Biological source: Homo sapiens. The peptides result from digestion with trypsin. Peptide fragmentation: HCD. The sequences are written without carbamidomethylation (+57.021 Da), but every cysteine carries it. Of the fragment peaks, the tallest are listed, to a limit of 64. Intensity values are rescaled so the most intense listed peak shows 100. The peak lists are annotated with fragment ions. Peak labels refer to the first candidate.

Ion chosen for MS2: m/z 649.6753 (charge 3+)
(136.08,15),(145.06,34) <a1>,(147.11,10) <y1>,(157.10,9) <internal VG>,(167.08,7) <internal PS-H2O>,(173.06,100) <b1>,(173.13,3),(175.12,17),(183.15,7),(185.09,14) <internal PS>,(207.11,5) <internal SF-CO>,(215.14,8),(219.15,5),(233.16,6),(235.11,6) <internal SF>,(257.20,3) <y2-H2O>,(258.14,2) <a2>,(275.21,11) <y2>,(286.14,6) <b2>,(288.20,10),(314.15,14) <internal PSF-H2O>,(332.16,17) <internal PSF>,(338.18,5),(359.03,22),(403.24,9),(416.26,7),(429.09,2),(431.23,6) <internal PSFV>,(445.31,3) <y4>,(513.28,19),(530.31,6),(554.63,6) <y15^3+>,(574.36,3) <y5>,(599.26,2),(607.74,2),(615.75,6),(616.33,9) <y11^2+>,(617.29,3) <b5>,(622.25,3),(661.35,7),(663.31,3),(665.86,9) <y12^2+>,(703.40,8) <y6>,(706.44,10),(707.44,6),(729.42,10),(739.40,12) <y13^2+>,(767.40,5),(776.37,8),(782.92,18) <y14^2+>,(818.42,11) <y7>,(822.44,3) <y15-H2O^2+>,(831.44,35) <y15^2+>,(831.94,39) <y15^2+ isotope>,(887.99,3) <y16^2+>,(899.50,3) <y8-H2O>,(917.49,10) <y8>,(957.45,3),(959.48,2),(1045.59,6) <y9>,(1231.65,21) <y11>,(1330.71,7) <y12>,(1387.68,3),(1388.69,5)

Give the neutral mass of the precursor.
A neutral mass of 1946.004 Da follows from (m/z − 1.00728) × 3.

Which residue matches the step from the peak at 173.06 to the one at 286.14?
The interval measures 113.08 and matches leucine or isoleucine (L/I), residue mass 113.08.

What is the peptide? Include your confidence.
[Carbamyl]-ELPSFVGEKVDEEGLKK - 99%